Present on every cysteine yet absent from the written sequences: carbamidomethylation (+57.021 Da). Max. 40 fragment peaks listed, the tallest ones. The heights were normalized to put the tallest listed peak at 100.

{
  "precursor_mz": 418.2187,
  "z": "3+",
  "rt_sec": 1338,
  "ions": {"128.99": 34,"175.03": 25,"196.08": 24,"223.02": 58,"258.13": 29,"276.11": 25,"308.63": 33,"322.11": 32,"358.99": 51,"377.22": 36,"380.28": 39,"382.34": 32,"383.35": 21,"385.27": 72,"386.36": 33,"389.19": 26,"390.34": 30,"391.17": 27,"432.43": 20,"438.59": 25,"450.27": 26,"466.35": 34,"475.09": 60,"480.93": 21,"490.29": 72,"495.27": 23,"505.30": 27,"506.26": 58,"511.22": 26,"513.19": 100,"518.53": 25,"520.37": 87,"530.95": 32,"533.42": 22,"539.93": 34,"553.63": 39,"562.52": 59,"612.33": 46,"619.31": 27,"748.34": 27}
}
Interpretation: (fo)-GKYKEETIEK (85%)
Chemical formula: C55H89N13O20
Calculated monoisotopic mass: 1251.6347 Da
Precursor error: -0.3 ppm
Intensity explained: 33%
Bonds covered: 8 of 9
Measured neutral mass: 1251.634 Da
Order taken from the database: G1-K2
Peak annotations:
196.08 → b(2)-H2O
258.13 → y(2)-H2O
276.11 → y(2)
377.22 → b(3)
382.34 → b(6)(2+)
389.19 → y(3)
438.59 → y(7)(2+)
490.29 → y(4)
505.30 → b(4)
511.22 → y(8)-H2O(2+)
520.37 → y(8)(2+)
553.63 → b(9)(2+)
619.31 → y(5)
748.34 → y(6)

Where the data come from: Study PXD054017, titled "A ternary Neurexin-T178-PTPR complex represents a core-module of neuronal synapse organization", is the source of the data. Organisms in this study: Mus musculus and Rattus norvegicus. Conditions of this sample: material: brain membrane fraction; treatment: affinity purification with anti-GBRG2; method: Orbitrap Elite, CID top10. The digesting enzyme was trypsin. The fragment scans are low resolution (about ±0.5 m/z).